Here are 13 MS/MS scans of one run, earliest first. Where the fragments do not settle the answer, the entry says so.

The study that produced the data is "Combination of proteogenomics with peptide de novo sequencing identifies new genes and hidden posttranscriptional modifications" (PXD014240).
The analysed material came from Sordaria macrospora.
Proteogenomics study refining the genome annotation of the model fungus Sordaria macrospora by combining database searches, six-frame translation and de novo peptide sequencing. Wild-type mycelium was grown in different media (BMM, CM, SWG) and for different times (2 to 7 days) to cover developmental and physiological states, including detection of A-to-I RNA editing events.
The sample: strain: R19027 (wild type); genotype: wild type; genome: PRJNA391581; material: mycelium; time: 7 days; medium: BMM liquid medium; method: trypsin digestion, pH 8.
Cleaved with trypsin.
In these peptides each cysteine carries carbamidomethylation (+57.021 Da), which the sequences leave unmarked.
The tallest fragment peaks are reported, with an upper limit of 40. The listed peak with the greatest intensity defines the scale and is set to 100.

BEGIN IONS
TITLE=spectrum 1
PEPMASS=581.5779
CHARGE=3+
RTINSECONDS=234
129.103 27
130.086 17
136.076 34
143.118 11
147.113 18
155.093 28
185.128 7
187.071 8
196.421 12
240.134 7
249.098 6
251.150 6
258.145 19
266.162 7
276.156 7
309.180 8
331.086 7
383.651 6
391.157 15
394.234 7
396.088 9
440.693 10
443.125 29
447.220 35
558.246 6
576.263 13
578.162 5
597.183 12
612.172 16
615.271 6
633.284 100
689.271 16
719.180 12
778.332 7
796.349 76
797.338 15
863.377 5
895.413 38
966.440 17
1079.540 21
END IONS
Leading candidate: no confident match

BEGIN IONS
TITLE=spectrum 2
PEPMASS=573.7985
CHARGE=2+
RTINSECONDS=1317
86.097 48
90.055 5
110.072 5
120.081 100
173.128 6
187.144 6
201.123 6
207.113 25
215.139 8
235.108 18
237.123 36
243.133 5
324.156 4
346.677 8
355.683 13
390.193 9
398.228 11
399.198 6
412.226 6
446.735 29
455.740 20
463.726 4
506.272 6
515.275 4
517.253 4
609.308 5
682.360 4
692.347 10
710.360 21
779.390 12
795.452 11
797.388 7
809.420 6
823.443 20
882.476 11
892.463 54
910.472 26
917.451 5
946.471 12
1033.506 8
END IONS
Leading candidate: unassigned

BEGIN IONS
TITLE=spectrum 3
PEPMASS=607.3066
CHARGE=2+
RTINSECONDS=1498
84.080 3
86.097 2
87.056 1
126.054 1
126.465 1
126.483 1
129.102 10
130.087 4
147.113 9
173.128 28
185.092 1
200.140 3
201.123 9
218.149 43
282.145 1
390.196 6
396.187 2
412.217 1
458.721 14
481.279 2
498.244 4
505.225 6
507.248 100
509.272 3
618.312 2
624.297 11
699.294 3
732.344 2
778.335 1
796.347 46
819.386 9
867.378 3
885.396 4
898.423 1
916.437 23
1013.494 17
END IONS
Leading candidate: unidentified

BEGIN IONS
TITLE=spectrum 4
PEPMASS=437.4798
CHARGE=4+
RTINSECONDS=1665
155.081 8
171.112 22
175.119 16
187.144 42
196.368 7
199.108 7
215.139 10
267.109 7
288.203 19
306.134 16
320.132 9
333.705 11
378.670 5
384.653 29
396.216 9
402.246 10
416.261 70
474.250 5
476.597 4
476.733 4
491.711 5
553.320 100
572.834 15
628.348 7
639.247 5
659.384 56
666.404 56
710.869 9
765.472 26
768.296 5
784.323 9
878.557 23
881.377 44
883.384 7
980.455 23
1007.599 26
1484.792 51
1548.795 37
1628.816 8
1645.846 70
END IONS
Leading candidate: not identified

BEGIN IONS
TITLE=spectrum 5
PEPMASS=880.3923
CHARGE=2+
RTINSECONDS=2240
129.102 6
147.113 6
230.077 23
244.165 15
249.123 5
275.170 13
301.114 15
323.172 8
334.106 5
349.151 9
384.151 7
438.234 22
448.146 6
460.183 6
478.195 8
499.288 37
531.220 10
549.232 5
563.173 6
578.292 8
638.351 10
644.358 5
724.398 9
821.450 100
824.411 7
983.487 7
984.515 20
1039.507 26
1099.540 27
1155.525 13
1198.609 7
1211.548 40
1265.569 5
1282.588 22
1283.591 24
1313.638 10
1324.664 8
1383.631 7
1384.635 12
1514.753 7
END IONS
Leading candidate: unassigned
Some peaks fit a peptide that may have been co-isolated: DNAM[Oxidation]DVDYPPQPSAPK (2+, m/z 880.90): y1 at 147.113 | b2 at 230.077 | y2 at 244.165 | b3 at 301.114 | y5 at 499.288 | b5 at 563.173 | y7 at 724.398 | y8 at 821.450 | y9 at 984.515 | y10 at 1099.540 | y11 at 1198.609 | y12 at 1313.638

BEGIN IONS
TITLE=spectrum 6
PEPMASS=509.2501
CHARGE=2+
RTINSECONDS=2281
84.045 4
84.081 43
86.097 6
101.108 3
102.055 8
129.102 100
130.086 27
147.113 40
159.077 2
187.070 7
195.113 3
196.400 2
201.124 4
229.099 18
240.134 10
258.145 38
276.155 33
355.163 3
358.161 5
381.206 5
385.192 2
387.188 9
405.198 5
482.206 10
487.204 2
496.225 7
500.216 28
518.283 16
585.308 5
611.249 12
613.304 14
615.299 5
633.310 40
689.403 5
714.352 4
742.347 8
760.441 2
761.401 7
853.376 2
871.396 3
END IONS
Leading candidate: not identified

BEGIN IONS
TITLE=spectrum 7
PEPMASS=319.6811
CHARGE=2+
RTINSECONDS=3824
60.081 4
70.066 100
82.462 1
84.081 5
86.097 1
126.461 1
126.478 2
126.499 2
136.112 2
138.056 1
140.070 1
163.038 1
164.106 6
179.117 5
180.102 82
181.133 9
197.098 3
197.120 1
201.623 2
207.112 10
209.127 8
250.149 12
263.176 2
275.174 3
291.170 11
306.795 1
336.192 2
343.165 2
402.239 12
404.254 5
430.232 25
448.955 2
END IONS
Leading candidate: no reliable match

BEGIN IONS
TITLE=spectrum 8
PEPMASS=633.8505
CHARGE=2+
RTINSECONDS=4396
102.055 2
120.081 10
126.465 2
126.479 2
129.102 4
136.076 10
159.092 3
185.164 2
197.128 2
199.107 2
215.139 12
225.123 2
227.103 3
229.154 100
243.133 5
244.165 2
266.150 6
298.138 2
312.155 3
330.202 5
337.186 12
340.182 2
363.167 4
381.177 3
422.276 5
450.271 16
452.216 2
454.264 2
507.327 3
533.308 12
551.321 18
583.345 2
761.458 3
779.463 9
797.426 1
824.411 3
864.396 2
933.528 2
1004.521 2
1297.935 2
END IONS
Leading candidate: no confident match

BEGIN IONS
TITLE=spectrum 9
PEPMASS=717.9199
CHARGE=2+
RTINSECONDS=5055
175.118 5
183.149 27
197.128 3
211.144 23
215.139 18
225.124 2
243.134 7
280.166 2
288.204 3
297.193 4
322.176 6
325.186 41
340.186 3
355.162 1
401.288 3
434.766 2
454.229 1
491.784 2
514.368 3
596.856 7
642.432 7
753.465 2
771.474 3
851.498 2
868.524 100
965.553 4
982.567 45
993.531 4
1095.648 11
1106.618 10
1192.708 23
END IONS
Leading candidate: unidentified

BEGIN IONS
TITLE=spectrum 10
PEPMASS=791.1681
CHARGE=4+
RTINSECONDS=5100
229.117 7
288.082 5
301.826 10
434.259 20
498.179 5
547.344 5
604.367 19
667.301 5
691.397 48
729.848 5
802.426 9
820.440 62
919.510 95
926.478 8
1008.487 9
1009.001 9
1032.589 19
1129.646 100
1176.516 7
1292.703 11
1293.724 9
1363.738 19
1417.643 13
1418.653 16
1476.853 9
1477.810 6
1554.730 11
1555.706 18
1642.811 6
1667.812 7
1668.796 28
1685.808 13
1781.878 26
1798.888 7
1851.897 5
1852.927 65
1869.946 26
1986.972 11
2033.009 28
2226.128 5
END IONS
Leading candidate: unknown

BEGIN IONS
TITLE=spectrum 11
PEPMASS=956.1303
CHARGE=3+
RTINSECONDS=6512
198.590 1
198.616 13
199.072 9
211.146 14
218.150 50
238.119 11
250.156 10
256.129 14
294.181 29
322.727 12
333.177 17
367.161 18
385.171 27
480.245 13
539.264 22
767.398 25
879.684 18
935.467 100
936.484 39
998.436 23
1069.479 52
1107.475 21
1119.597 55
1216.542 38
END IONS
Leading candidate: SLSQKVDTFLPGTEFFAEMAQNMFK
Confidence in the match: 90%
Not ruled out: none in contention
Elemental formula: C130H196N30O39S2
Calculated monoisotopic mass: 2865.3717 Da
From protein: Amine oxidase domain-containing protein (SMACR_02745, A0A8S8ZZT3)
Protein positions: 327-351
Taxon: Sordaria macrospora
Fragment annotation: y2 at 294.181 | y4 at 539.264 | y8 at 998.436 | y9 at 1069.479 | y10 at 1216.542 | b10 at 1119.597 | int PGT-H2O at 238.119 | int PGT at 256.129 | int PGTE at 385.171

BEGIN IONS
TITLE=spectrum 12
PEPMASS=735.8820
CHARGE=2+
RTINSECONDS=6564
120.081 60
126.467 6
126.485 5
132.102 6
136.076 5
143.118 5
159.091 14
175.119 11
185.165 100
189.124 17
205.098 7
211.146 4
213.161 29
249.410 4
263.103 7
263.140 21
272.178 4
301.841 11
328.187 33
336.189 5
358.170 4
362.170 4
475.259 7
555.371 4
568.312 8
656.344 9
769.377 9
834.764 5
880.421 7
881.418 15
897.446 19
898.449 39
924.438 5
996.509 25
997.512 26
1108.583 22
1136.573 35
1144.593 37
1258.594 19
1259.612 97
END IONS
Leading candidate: no confident match

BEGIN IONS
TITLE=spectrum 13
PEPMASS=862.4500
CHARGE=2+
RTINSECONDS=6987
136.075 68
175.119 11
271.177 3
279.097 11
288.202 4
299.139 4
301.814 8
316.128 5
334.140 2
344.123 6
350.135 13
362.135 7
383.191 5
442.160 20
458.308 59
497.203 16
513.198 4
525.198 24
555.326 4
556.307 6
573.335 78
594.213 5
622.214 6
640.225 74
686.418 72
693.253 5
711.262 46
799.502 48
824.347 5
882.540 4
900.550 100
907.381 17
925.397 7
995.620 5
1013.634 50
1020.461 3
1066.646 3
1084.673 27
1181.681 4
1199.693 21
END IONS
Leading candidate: unidentified